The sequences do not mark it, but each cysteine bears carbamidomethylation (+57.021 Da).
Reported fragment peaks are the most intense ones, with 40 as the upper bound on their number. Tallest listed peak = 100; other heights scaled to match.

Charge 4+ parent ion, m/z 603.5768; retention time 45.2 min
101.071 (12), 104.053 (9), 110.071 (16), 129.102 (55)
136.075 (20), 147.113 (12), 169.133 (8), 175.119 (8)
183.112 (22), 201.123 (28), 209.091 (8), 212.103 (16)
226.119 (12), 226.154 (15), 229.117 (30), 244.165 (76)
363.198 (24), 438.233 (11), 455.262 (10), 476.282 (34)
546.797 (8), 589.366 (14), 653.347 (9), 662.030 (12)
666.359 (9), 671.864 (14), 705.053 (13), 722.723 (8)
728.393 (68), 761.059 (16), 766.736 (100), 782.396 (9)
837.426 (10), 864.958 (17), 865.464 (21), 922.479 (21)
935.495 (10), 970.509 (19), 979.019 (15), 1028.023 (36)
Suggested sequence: LDAQLRDKEFYRPIPNPNPK (90%)
Modified residues: none; Matched intensity: 66%; Taxon: Homo sapiens; Observed mass: 2410.278 Da
Interpreted peaks: imm Q 101.071; y1-H2O 129.102; imm Y 136.075; y1 147.113; a2 201.123; internal PN 212.103; y2-H2O 226.154; b2 229.117; y2 244.165; y4-NH3 438.233; y4 455.262; y16^3 662.030; y6 666.359; y11^2 671.864; y18^3 728.393; y19^3 766.736; b14-NH3^2 864.958; b14-NH3^2 isotope 865.464; b16-NH3^2 970.509; b16^2 979.019

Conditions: The biological source of the sample is Homo sapiens. Sample details: material: ejaculated spermatozoa. Cleaved with trypsin. Ions fragmented via HCD.